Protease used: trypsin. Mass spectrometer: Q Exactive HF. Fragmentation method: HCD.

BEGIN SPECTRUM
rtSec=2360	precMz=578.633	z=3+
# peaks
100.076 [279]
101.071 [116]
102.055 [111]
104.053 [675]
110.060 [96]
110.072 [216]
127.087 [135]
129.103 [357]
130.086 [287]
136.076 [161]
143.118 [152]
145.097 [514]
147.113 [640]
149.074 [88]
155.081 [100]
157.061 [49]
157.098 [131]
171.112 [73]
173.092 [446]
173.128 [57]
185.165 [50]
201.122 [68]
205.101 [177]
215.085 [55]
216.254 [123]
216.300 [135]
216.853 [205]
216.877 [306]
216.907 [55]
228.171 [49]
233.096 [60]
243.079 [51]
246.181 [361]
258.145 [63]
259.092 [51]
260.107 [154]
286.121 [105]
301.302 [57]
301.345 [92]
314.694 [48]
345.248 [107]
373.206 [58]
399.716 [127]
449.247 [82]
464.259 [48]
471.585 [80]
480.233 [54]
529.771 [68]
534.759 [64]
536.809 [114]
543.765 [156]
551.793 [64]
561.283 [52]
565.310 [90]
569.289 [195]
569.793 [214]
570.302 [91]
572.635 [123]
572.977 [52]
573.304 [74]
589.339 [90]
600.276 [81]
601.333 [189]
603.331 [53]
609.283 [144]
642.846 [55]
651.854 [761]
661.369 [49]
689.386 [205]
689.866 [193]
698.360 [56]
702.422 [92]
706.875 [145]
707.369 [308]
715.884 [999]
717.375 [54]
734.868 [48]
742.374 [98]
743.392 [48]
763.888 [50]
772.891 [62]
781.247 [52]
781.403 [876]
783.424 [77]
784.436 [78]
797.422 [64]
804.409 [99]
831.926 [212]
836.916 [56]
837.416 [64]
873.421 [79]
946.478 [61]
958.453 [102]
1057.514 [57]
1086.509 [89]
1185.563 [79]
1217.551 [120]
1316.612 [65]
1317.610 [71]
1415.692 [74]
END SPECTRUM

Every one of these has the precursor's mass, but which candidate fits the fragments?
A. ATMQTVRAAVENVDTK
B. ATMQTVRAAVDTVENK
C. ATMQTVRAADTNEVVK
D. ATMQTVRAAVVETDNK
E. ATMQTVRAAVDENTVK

Answer: C
Ion matches (b and y): 10 for A, 10 for B, 14 for C, 10 for D and 11 for E.

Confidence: near certain, 99%
Ion assignments: 101.07 (imm Q), 102.06 (imm E), 104.05 (imm M), 129.10 (y1-H2O), 130.09 (y1-NH3), 145.10 (a2), 147.11 (y1), 155.08 (b2-H2O), 173.09 (b2), 173.13 (y3^2+), 201.12 (int. TV), 205.10 (int. TM-CO), 215.09 (int. TM-H2O), 228.17 (y2-H2O), 233.10 (int. TM), 246.18 (y2), 260.11 (int. MQ), 286.12 (b3-H2O), 345.25 (y3), 551.79 (y10^2+), 572.64 (p-H2O^3+), 601.33 (y11^2+), 642.85 (y12-H2O^2+), 651.85 (y12^2+), 689.39 (y6), 706.88 (y13-H2O^2+), 707.37 (y13-NH3^2+), 715.88 (y13^2+), 772.89 (y14-NH3^2+), 781.40 (y14^2+), 804.41 (y7), 831.93 (y15^2+), 946.48 (y9)